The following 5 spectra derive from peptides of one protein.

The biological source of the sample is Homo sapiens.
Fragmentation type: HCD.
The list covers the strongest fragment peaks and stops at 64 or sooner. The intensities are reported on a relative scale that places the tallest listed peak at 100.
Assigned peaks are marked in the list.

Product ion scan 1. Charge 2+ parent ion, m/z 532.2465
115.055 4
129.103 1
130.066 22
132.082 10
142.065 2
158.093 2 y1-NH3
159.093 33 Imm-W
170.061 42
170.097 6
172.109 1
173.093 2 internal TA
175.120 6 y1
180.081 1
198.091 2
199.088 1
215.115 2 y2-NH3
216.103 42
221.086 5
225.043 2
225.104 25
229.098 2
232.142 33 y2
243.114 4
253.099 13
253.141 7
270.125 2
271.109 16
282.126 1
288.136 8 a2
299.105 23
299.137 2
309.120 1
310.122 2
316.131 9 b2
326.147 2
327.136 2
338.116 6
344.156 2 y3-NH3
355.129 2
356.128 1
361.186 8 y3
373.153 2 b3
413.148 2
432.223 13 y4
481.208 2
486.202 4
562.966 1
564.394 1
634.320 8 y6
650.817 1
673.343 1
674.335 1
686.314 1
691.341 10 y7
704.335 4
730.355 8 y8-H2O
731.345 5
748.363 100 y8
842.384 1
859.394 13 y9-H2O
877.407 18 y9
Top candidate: WEGGTTAEGR, 99%

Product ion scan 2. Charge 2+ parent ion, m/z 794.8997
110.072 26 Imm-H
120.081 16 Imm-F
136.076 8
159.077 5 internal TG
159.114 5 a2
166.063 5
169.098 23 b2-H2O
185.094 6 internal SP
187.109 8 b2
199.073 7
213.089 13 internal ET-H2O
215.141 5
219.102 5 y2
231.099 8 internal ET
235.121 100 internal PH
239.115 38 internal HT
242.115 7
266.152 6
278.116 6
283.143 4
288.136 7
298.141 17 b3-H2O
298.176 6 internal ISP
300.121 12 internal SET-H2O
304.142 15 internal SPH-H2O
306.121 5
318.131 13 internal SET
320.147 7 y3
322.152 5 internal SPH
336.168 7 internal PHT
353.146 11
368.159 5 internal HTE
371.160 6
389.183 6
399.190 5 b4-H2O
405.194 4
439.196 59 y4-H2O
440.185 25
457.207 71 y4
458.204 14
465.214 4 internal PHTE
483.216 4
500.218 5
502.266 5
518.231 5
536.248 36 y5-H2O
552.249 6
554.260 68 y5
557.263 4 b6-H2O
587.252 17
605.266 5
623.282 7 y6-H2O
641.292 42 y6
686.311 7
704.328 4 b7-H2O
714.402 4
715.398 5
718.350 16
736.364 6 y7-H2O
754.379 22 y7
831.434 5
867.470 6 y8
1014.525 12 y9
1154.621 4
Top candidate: VSETGTFLISPHTEA, 99%

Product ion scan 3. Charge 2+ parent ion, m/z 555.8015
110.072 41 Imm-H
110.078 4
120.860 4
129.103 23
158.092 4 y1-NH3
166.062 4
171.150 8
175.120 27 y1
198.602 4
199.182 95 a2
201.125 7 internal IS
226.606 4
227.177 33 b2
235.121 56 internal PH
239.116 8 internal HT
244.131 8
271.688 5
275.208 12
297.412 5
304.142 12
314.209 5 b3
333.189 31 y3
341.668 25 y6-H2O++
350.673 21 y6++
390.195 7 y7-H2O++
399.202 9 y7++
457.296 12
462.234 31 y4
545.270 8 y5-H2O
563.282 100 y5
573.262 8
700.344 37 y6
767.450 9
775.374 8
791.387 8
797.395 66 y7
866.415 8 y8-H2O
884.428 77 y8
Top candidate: LISPHTEASR, 99%

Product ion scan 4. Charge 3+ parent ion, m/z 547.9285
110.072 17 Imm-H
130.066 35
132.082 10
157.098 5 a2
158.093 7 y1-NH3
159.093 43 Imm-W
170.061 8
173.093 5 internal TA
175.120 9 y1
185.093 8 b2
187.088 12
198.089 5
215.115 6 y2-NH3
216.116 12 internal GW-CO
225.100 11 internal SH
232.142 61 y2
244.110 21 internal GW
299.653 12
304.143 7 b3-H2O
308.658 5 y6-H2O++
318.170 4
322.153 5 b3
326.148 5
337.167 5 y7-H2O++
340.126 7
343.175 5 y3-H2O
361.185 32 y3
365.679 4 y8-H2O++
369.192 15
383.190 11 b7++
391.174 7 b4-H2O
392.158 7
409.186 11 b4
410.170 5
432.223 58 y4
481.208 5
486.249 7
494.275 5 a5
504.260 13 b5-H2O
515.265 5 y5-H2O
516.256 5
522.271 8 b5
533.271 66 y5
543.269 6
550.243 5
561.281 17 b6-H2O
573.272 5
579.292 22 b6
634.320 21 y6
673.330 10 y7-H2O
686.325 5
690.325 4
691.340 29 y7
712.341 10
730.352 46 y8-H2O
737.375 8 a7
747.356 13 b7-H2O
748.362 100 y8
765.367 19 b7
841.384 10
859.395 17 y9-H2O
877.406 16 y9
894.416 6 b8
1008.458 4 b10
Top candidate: PSHSLGWEGGTTAEGR, 99%

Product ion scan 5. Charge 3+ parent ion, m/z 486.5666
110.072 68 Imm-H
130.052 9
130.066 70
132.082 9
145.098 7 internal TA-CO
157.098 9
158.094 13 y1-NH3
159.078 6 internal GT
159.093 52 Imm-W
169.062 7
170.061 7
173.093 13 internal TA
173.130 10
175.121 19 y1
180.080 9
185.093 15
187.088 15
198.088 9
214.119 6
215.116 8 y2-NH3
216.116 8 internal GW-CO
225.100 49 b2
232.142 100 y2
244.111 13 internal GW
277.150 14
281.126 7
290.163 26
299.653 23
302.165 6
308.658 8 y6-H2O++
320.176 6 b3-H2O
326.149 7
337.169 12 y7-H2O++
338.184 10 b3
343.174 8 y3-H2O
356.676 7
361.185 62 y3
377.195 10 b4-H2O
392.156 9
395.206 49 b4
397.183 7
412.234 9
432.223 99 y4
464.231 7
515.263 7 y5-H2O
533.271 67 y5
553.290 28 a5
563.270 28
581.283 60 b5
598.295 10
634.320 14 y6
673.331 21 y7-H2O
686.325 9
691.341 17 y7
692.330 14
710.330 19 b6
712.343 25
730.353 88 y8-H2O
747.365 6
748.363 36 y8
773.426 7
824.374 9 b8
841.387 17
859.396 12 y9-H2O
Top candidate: HSLGWEGGTTAEGR, 99%

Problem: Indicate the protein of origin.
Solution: Coiled-coil domain-containing protein 107 (CCDC107, Q8WV48).

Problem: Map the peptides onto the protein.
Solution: VSETGTFLISPHTEA (189-203), LISPHTEASR (196-205), PSHSLGWEGGTTAEGR (261-276), HSLGWEGGTTAEGR (263-276), WEGGTTAEGR (267-276).

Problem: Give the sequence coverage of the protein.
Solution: Sequence coverage is 12% (33 of 283 residues).